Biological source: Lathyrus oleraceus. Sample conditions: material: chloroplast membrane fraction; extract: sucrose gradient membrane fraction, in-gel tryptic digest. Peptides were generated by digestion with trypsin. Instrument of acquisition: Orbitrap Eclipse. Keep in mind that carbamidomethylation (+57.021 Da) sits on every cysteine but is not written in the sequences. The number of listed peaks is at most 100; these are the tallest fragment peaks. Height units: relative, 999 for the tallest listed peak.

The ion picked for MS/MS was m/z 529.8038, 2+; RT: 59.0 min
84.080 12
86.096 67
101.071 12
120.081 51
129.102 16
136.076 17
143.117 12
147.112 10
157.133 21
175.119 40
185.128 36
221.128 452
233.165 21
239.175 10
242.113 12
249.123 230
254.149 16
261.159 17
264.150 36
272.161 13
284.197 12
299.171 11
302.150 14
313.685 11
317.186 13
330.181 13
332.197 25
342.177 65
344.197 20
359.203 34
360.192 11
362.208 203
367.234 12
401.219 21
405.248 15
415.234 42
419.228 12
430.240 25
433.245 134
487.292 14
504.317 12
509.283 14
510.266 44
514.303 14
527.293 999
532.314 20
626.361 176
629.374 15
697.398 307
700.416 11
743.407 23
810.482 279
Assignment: TFLAVPAPSR (prob. 99%)
Mods: none
Elemental formula: C49H79N13O13
Monoisotopic mass: 1057.5920 Da
Matched intensity: 92%
Cleavages seen: 7 of 9
Residues the ladder does not order: T1-F2, P8-S9
Fragment assignments:
y1: 175.119
y3: 359.203
y4: 430.240
y5: 527.293
y5++: 264.150
y6: 626.361
y6++: 313.685
y7: 697.398
y8: 810.482
b2: 249.123
b3: 362.208
b4: 433.245
b5: 532.314
y3-NH3: 342.177
y5-H2O: 509.283
y5-NH3: 510.266
b3-H2O: 344.197
b4-H2O: 415.234
b5-H2O: 514.303
a2: 221.128
a4: 405.248
a5: 504.317
int. LA-CO: 157.133
int. LA: 185.128
int. FL-CO: 233.165
int. FL: 261.159
int. LAV: 284.197
int. FLA: 332.197
immonium L/I: 86.096
immonium F: 120.081